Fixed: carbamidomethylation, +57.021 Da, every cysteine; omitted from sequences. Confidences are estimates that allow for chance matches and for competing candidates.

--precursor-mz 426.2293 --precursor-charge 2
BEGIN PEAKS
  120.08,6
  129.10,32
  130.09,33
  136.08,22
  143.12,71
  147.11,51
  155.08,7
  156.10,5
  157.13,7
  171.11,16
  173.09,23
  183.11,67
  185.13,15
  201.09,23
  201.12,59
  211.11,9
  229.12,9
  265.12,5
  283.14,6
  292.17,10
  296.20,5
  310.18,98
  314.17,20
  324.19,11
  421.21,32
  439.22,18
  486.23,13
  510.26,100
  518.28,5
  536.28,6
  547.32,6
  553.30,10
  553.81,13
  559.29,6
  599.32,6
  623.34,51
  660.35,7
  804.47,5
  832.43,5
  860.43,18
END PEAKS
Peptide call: EVIAEYK (near certain)
Formula: C39H62N8O13
Calculated monoisotopic mass: 850.4436 Da
Error: +0.5 ppm
Backbone bonds with an ion: 5 of 6
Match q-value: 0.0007
Observed mass: 850.444 Da
Order not fixed by the main ion series: E1-V2
Peaks accounted for: y(4) = 510.26, y(2) = 310.18, a(2) = 201.12, y(5) = 623.34, y(1) = 147.11, y(1)-NH3 = 130.09, y(3)-H2O = 421.21, y(1)-H2O = 129.10, internal-AE = 201.09, internal-AE-CO = 173.09, imm. Y = 136.08, internal-IAE = 314.17, y(3) = 439.22, internal-IA = 185.13, b(3)-H2O = 324.19, y(2)-H2O = 292.17, b(2) = 229.12, b(2)-H2O = 211.11, internal-IA-CO = 157.13

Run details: The analysed material came from Moorella thermoacetica ATCC 39073. For digestion, trypsin was used. MS instrument: Orbitrap Fusion Lumos | fragmentation: HCD.